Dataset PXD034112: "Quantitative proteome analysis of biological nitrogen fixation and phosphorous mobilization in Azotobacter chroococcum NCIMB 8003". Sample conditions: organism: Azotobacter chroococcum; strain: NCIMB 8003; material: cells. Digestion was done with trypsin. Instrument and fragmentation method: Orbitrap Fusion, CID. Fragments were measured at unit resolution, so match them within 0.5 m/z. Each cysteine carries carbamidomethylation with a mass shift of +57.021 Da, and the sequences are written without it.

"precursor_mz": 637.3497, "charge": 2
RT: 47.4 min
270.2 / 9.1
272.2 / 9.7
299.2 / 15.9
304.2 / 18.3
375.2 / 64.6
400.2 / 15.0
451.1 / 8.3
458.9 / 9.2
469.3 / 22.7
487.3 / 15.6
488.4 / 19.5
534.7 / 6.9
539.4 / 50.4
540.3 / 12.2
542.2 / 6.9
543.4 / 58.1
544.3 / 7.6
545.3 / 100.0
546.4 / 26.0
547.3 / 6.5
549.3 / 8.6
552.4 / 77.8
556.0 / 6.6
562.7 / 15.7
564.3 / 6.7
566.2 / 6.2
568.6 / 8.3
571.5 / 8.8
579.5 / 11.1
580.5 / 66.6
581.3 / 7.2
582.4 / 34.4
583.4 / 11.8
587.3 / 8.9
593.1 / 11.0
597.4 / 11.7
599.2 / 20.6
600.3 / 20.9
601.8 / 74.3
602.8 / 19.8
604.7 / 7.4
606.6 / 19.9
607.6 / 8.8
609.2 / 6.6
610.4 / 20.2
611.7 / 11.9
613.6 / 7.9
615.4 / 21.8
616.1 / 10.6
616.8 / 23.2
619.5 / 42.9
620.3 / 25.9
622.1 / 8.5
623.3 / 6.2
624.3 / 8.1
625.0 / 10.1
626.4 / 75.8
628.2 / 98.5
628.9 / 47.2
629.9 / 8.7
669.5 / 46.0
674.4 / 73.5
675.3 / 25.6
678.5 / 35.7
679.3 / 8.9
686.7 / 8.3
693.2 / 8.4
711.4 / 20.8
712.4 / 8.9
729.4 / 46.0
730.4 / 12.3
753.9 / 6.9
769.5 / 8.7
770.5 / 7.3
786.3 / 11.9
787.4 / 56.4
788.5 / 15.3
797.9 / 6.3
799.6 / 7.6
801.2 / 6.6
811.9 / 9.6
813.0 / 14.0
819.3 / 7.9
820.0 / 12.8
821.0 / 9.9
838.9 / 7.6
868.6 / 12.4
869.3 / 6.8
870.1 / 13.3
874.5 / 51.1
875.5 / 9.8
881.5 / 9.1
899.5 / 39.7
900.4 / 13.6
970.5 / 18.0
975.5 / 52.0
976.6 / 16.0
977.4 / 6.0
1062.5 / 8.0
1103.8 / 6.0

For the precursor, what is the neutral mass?
1272.685 Da = 2 × (m/z − 1.00728).

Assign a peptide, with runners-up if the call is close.
AVQTSLEGLAER, almost certain, 99%

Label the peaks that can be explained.
b3: 299.2
y2: 304.2
y3: 375.2
b4: 400.2
b5-H2O: 469.3
b5: 487.3
y4: 488.4
y5: 545.3
y5 M+1: 546.4
y10(2+): 552.4
b6: 600.3
y11(2+): 601.8
precursor-H2O(2+): 628.2
y6: 674.4
y6 M+1: 675.3
b7-H2O: 711.4
b7: 729.4
b7 M+1: 730.4
b8: 786.3
y7: 787.4
y7 M+1: 788.5
y8: 874.5
y8 M+1: 875.5
b9-H2O: 881.5
b9: 899.5
b9 M+1: 900.4
b10: 970.5
y9: 975.5
y9 M+1: 976.6

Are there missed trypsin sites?
None.